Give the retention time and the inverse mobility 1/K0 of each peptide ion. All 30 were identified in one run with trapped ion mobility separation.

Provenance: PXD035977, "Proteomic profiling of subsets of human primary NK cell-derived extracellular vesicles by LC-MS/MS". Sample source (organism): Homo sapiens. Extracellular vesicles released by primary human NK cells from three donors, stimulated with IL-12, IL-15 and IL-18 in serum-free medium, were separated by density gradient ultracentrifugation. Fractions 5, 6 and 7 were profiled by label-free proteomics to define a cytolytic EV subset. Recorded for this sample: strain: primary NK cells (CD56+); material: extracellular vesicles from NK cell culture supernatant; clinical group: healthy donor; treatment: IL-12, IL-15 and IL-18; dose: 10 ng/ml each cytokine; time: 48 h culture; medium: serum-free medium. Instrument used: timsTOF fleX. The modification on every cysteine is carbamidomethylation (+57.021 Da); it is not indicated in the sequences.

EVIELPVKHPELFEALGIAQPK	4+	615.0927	44.1	0.904
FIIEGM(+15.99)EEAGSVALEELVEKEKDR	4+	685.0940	38.5	0.949
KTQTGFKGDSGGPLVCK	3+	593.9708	9.6	0.869
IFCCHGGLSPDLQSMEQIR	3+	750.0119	31.0	0.915
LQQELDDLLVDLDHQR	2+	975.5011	41.9	1.243
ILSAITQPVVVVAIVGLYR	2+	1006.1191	59.4	1.245
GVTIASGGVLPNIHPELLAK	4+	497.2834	37.9	0.888
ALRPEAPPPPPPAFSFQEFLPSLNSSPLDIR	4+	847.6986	56.8	1.121
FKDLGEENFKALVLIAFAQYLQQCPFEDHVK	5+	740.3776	57.7	0.977
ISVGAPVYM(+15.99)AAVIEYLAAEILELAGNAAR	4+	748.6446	64.6	0.978
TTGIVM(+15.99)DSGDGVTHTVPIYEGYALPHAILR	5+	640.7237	38.3	0.957
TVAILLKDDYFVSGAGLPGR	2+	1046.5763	40.7	1.263
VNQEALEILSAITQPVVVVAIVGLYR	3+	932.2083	65.6	1.221
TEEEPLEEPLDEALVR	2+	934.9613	37.3	1.130
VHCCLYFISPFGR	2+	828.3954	34.5	1.091
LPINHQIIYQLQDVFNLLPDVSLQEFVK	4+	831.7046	64.2	1.053
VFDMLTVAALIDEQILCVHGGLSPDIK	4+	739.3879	64.6	1.016
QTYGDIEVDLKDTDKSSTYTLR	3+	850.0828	27.0	1.018
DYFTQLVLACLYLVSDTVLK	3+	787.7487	65.7	1.041
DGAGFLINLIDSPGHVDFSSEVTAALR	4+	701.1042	60.1	0.970
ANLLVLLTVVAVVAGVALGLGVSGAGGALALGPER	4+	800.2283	66.4	1.101
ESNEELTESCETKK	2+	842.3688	8.0	1.064
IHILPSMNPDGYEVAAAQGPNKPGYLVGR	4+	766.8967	33.0	1.023
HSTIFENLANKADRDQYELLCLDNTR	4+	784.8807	34.9	1.025
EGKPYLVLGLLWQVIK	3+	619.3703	58.7	0.932
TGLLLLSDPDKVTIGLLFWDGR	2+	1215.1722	60.0	1.277
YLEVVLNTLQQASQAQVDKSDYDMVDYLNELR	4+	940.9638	57.8	1.143
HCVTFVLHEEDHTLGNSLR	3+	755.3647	21.4	0.977
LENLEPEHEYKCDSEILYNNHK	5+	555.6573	19.8	0.857
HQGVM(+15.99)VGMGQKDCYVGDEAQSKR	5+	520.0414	8.7	0.871